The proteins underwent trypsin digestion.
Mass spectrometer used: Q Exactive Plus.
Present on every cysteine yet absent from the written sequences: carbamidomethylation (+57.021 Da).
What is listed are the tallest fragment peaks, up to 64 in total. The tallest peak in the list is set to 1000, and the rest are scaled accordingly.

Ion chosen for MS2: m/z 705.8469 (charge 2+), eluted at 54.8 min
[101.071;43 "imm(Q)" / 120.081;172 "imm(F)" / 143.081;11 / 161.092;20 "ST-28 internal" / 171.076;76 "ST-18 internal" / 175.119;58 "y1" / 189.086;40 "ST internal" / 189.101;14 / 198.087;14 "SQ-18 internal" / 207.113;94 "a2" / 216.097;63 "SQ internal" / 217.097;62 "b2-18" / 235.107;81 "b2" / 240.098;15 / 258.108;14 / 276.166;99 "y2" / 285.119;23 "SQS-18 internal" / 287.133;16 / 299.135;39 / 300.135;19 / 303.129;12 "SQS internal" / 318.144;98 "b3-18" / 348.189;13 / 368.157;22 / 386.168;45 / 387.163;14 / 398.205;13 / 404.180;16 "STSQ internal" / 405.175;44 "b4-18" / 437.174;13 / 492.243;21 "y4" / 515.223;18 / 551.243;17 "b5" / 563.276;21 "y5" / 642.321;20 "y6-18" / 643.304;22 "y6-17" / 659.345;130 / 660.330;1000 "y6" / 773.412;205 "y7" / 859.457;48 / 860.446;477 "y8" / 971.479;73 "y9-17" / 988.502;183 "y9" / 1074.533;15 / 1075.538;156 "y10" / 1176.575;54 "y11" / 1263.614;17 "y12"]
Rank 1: FSTSQSLPASQ(deam)TR - 98%
Modified residues: deamidation on Q11 | Monoisotopic mass: 1409.6787 Da | Cleavages seen: 11 of 12 | Neutral mass: 1409.679 Da